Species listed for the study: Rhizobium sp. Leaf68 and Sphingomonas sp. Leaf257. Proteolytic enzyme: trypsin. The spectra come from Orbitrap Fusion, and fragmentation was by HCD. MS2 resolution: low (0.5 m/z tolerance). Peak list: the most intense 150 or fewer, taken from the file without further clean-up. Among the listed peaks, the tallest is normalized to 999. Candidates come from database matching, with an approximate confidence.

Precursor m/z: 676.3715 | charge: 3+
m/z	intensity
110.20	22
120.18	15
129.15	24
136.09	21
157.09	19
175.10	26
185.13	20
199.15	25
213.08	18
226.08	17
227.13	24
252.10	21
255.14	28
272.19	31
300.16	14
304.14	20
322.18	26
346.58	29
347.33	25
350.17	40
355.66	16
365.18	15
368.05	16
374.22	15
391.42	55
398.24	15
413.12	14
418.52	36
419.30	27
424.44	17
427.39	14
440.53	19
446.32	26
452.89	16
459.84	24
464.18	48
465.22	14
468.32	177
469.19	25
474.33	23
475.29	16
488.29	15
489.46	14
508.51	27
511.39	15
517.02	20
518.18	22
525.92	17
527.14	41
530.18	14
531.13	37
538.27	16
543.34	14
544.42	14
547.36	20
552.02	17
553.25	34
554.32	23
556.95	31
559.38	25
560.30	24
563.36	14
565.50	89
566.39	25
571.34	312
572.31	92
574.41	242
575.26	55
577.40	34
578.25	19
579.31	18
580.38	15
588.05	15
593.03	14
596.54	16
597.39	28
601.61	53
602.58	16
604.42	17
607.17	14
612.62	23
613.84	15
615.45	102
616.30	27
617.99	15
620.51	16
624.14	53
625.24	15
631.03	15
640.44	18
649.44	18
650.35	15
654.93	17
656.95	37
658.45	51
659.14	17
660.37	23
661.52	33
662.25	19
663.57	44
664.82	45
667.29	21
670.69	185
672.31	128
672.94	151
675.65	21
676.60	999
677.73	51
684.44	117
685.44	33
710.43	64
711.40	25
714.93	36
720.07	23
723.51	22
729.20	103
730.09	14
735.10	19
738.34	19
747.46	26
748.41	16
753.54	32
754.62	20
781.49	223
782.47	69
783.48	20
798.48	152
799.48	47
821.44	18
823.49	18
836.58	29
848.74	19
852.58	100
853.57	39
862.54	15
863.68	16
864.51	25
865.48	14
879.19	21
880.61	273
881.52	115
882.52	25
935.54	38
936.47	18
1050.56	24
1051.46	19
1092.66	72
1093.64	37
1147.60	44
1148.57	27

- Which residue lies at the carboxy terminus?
  R, arginine.

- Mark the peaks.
  m/z 175.10: y1 +R
m/z 272.19: y2 +P
m/z 474.33: y4 +TT
m/z 571.34: y5 +P
m/z 684.44: y6 +L
m/z 798.48: y7 +N
m/z 935.54: y8 +H
m/z 1050.56: y9 +D
m/z 1147.60: y10 +P
m/z 574.41: y10++
m/z 624.14: y11++ +V
m/z 597.39: b5
m/z 710.43: b6 +L
m/z 781.49: b7 +A
m/z 391.42: b7++
m/z 880.61: b8 +V
m/z 1092.66: b10 +PD
m/z 615.45: b11++ +H
m/z 672.31: b12++ +N
m/z 729.20: b13++ +L
m/z 157.09: y1-H2O
m/z 255.14: y2-NH3
m/z 565.50: y10-H2O++
m/z 365.18: b3-H2O
m/z 862.54: b8-H2O
m/z 663.57: b12-H2O++
m/z 129.15: a1
m/z 852.58: a8
m/z 468.32: a4 or y8++
m/z 670.69: parent-H2O+++
m/z 572.31: y5 isotope
m/z 685.44: y6 isotope
m/z 711.40: b6 isotope
m/z 782.47: b7 isotope
m/z 799.48: y7 isotope
m/z 881.52: b8 isotope
m/z 936.47: y8 isotope
m/z 1051.46: y9 isotope
m/z 1093.64: b10 isotope
m/z 1148.57: y10 isotope

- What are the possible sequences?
  RPELTLAVPDHNLPTTPR (confidence 0.99)

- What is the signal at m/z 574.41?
  It is y10++ at m/z 574.41: the last 10 residues (PDHNLPTTPR), charge 2+.